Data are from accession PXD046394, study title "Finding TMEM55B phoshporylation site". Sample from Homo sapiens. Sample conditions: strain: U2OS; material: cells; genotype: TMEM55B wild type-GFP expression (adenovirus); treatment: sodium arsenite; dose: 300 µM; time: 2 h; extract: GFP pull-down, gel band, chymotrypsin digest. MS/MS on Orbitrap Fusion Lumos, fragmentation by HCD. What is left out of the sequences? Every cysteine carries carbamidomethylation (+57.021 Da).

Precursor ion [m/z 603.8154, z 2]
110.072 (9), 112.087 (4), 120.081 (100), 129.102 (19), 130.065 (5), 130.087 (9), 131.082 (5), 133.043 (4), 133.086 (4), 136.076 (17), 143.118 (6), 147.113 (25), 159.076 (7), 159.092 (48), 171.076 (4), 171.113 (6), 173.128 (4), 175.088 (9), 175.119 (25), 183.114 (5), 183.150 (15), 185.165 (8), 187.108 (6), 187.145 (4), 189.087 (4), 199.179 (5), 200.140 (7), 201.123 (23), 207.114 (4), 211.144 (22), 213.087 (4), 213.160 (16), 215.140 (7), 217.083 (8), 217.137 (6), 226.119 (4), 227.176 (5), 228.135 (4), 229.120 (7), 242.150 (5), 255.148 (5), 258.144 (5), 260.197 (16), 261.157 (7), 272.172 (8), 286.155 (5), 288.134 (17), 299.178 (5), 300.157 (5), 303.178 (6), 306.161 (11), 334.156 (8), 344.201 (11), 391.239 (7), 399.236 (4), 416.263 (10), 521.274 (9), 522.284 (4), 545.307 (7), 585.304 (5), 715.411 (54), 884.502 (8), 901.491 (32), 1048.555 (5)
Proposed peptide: ASFWLGELQR
Match confidence: confident
Monoisotopic mass: 1205.6193 Da | Error: -2.5 ppm | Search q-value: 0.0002 | Protein match: Transportin-3 (TNPO3, Q9Y5L0) | Protein's organism: Homo sapiens | Observed mass: 1205.616 Da | Stretches of unproven order: A1-S2, L5-G6
Fragment assignments:
| m/z | ion |
|---|---|
| 112.087 | Imm-R-NH3 |
| 120.081 | Imm-F |
| 131.082 | a2 |
| 143.118 | LG-CO internal |
| 159.076 | b2 |
| 159.092 | Imm-W |
| 171.113 | LG internal |
| 175.119 | y1 |
| 242.150 | LQ internal |
| 286.155 | y2-NH3 |
| 288.134 | b3-H2O |
| 300.157 | LGE internal |
| 303.178 | y2 |
| 306.161 | FW-CO internal |
| 334.156 | FW internal |
| 399.236 | y3-NH3 |
| 416.263 | y3 |
| 545.307 | y4 |
| 585.304 | y5-NH3 |
| 715.411 | y6 |
| 901.491 | y7 |
| 1048.555 | y8 |